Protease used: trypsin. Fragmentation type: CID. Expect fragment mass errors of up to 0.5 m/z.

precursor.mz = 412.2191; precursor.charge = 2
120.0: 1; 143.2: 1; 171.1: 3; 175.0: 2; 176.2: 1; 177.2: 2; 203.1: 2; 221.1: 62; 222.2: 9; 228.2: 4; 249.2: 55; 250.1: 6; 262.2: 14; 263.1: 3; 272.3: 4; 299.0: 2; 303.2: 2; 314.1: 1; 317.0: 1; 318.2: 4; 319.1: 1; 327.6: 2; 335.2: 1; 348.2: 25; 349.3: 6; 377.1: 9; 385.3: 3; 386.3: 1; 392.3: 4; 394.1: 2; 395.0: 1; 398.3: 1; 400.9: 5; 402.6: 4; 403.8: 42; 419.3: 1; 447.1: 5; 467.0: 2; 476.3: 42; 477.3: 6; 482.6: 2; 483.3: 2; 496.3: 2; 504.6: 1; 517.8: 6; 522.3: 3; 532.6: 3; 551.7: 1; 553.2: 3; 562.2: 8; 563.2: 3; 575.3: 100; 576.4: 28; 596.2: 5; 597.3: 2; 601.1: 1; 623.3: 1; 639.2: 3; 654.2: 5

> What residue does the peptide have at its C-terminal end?
It is arginine (R).

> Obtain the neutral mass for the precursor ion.
Mass (neutral) 822.424 Da, computed as (m/z − 1.00728) × 2.

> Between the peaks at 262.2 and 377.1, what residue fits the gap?
The peaks are 114.9 apart, matching aspartate (D) with residue mass 115.0.

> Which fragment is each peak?
262.2  y2
377.1  y3
476.3  y4
575.3  y5
249.2  b2
348.2  b3
562.2  b5
221.1  a2
477.3  y4 13C
563.2  b5 13C
576.4  y5 13C

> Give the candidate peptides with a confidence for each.
TFVVDSR
Match confidence: confident